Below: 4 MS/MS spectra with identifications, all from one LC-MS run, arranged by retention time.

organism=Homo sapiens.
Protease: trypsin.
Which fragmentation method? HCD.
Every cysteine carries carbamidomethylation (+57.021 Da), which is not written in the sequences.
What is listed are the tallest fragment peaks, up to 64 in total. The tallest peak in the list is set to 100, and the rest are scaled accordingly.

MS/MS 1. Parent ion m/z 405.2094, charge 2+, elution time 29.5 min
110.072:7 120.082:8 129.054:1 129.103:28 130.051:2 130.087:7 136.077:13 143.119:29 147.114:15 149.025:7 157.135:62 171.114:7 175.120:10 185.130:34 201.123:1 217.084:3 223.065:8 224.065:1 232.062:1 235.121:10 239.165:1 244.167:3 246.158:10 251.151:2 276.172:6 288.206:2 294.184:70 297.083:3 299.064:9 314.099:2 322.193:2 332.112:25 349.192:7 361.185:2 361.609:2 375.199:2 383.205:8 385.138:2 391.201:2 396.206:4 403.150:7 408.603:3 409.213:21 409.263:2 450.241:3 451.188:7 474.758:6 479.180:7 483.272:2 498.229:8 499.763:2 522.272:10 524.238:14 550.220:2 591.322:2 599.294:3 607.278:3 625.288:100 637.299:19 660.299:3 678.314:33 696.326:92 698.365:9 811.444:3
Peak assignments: 147.114: y1, 294.184: y2, 409.213: y3, 524.238: y4, 625.288: y5, 696.326: y6, 185.130: b2, 129.103: y1-H2O, 130.087: y1-NH3, 276.172: y2-H2O, 391.201: y3-H2O, 607.278: y5-H2O, 678.314: y6-H2O, 157.135: a2, 396.206: precursor-H2O²⁺, 217.084: TD internal, 314.099: TDD-H2O internal, 332.112: TDD internal, 403.150: ATDD internal, 479.180: TDDF internal, 120.082: immonium F
Peptide matches: {"LATDDFK": "near certain, 99%"}
Mass error: +9.3 ppm
Protein: Keratin, type I cytoskeletal 40 (KRT40, Q6A162)
Order taken from the database: none

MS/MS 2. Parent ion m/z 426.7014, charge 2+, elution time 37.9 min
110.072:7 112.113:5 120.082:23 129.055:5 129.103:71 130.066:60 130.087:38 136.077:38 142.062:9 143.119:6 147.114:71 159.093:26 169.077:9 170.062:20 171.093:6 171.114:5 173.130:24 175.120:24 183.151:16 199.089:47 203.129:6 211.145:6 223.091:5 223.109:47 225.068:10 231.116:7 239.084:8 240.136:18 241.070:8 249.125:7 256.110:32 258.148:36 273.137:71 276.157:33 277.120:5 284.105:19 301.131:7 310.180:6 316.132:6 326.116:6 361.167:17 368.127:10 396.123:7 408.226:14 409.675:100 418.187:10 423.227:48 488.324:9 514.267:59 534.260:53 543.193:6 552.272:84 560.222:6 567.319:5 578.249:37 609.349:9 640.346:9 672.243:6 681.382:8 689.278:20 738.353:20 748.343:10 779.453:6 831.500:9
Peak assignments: 147.114: y1, 276.157: y2, 423.227: y3, 552.272: y4, 738.353: y5, 301.131: b2, 129.103: y1-H2O, 130.087: y1-NH3, 258.148: y2-H2O, 534.260: y4-H2O, 361.167: y5-NH3²⁺, 284.105: b2-NH3, 560.222: b4-NH3, 273.137: a2, 418.187: precursor-NH3²⁺, 120.082: immonium F, 159.093: immonium W
Peptide matches: {"NWEFEK": "near certain, 99%"}
Mass error: +8.1 ppm
Protein: Ferroxidase HEPHL1 (HEPHL1, Q6MZM0)
Order taken from the database: none

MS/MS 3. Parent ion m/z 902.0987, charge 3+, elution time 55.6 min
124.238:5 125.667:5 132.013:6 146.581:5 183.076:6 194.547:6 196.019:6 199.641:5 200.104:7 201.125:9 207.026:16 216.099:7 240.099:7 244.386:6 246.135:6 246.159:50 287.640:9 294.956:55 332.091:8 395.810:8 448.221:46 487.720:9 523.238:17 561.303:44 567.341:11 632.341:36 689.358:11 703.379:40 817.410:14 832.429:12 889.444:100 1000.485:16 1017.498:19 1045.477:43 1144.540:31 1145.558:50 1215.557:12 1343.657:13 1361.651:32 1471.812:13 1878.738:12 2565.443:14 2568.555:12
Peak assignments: 246.159: y2, 448.221: y4, 561.303: y5, 632.341: y6, 703.379: y7, 832.429: y8, 889.444: y9, 1017.498: y10, 1145.558: y11, 1361.651: y13, 487.720: b8²⁺, 1045.477: b9, 523.238: b9²⁺, 1144.540: b10, 1215.557: b11, 1343.657: b12, 216.099: y4-NH3²⁺, 1000.485: y10-NH3, 200.104: AQ internal, 201.125: LS internal
Peptide matches: {"(carb)-CQNSKLEAAVAQSEQQGEAALSDAR": "near certain, 99%"}
Mass error: +8.3 ppm
Order taken from the database: C1-A8, S13-E14, S22-D23, A24-R25

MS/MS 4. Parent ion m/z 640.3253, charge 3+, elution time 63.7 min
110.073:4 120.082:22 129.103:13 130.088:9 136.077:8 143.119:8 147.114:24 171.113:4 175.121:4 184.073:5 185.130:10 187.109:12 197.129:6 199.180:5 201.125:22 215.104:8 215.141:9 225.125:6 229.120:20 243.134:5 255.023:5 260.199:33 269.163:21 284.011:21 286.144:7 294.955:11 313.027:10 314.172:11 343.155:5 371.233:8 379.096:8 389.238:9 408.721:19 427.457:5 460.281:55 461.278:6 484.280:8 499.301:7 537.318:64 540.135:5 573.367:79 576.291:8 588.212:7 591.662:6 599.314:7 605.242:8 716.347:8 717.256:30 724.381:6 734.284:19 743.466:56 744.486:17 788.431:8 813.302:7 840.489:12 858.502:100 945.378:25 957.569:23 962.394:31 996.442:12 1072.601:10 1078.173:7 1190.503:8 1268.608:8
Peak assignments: 147.114: y1, 260.199: y2, 389.238: y3, 460.281: y4, 573.367: y5, 743.466: y7, 858.502: y8, 957.569: y9, 1072.601: y10, 605.242: b5, 734.284: b6, 962.394: b8, 129.103: y1-H2O, 130.088: y1-NH3, 371.233: y3-H2O, 840.489: y8-H2O, 588.212: b5-NH3, 717.256: b6-NH3, 945.378: b8-NH3, 143.119: GI-CO internal, 171.113: GI internal, 185.130: IA internal, 187.109: DV-CO internal, 201.125: LD-CO internal, 215.104: DV internal, 215.141: EL-CO internal, 225.125: EL-H2O internal, 229.120: LD internal, 243.134: EL internal, 286.144: DGI internal, 314.172: IAE internal
Peptide matches: {"MDN(deam)SRELDVDGIIAEIK": "near certain, 98%"}
Mass error: +9.7 ppm
Protein: Keratin, type II cuticular Hb2 (KRT82, Q9NSB4)
Order taken from the database: M1-R5, G11-I12